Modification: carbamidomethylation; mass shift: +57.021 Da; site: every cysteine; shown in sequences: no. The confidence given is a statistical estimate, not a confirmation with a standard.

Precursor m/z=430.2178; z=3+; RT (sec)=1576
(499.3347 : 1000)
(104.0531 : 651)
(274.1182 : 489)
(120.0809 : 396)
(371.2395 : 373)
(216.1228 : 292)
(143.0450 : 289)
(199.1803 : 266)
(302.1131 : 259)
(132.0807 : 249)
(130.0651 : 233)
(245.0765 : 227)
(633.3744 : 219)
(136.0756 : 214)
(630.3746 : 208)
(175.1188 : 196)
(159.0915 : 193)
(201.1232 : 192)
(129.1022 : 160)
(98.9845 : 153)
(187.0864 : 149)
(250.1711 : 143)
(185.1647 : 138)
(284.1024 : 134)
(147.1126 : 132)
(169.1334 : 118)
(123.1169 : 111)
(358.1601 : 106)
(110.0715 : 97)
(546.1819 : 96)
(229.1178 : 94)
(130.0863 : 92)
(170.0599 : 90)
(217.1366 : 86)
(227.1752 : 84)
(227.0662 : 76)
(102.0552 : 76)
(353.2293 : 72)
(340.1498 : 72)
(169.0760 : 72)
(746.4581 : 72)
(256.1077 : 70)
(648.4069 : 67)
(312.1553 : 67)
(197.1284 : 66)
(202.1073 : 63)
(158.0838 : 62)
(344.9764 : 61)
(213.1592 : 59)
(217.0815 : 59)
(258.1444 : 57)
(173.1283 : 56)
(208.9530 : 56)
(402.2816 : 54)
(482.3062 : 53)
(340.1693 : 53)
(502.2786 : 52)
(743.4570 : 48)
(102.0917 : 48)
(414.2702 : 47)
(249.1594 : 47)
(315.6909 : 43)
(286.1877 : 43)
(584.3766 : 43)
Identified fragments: 499.33: y(4), 104.05: M immonium, 274.12: a(2), 302.11: b(2), 630.37: y(5), 159.09: W immonium, 129.10: y(1)-H2O, 250.17: y(4)(2+), 284.10: b(2)-H2O, 147.11: y(1), 358.16: EDI internal, 546.18: b(4), 130.09: y(1)-NH3, 102.06: E immonium, 353.23: PVR internal, 340.15: EDI-H2O internal, 402.28: y(3), 482.31: y(4)-NH3, 743.46: y(6), 315.69: y(5)(2+), 286.19: y(2)-NH3
Possible sequences:
#1 DWEDIMPVRK - 0.50
#2 DWEDLMPVRK - 0.50
Leucine and isoleucine cannot be told apart here.
Observed mass: 1287.632 Da

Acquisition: enzyme=trypsin. Spectra were recorded on Q Exactive using HCD fragmentation.